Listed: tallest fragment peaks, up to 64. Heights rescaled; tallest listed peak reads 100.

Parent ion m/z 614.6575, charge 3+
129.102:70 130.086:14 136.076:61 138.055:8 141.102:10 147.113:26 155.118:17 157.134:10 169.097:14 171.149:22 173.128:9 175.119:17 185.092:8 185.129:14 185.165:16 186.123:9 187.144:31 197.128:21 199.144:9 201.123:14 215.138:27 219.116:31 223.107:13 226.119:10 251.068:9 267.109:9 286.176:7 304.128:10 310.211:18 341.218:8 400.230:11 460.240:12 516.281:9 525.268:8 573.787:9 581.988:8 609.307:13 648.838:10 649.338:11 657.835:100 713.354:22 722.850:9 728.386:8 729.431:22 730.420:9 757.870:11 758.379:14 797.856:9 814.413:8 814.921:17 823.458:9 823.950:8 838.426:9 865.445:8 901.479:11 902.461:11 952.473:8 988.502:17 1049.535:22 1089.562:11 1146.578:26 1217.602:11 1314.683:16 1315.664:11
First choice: LTLAEPAGTSGDLRPSEK [high]
Modified residues: none
Molecular formula: C78H132N22O29
Monoisotopic mass: 1840.9531 Da
Mass error: -1.3 ppm
Intensity explained: 57%
Protein: Anamorsin homolog (pdam_00016714, A0A3M6TM94)
Protein positions: 94-111
Observed mass: 1840.951 Da
Order not fixed by the main ion series: L1-T2, A4-E5, G11-D12, L13-R14, P15-E17
Labelled peaks:
y1-H2O	129.102
y1-NH3	130.086
internal PA-CO	141.102
y1	147.113
internal LA-CO	157.134
internal PA	169.097
internal PS	185.092
internal LA	185.129
a2	187.144
b2-H2O	197.128
b2	215.138
internal PAG	226.119
internal TLA	286.176
b3-H2O	310.211
y4	460.240
y11²⁺	573.787
y12²⁺	609.307
y13-H2O²⁺	648.838
y13-H2O²⁺ isotope	649.338
y13²⁺	657.835
y14-H2O²⁺	713.354
y6	729.431
y15²⁺	757.870
y16²⁺	814.413
y8	901.479
y9	988.502
y10	1089.562
y11	1146.578
y12	1217.602
y13	1314.683

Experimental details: Derived from Pocillopora acuta. Pools of 10 larvae extracted with TFA and neutralised with Tris, reduced (TCEP), alkylated (chloroacetamide), trypsin-digested and C18-desalted. NanoLC on CSH C18 with a 45 min gradient, Q Exactive HF, positive ESI, Top20 DDA. Experimental condition: material: whole larvae (pool of 10); time: stage 4 settler. The enzyme used for digestion was trypsin. Tandem mass spectra were obtained on Q Exactive HF by means of HCD fragmentation.